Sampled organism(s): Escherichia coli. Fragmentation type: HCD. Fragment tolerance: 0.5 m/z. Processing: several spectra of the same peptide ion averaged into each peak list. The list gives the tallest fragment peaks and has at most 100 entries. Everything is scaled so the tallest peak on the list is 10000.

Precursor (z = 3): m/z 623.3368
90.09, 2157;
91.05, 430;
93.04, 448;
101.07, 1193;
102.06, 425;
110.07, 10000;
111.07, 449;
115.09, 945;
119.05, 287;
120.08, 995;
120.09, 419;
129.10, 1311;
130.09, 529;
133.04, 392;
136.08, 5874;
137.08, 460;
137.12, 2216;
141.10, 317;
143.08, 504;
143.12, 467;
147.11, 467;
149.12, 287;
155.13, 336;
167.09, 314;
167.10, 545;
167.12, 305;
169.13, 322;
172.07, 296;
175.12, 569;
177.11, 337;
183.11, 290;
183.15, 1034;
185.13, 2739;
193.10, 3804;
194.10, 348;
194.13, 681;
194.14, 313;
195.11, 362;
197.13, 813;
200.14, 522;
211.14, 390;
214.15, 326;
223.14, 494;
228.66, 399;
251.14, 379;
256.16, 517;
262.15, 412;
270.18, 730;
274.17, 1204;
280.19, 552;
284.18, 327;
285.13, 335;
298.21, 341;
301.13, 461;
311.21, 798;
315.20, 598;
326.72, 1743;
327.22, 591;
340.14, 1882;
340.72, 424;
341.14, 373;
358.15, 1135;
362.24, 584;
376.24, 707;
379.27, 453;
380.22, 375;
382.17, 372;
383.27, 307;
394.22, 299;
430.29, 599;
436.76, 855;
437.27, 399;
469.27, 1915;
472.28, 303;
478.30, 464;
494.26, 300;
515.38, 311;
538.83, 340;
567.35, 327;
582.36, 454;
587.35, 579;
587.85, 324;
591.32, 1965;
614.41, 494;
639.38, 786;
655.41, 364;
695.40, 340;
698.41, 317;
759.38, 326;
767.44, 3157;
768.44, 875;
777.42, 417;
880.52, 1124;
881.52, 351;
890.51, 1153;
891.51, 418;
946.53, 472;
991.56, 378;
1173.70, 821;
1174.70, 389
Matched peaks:
358.15,b3+ +GYH
340.14,b3-H2O+
193.10,a2+
110.07,immonium H
136.08,immonium Y
Suggested sequence: GYHK[+57.0215]PIM[+57.0215]LAGGIGNIR[+57.0215] - uncertain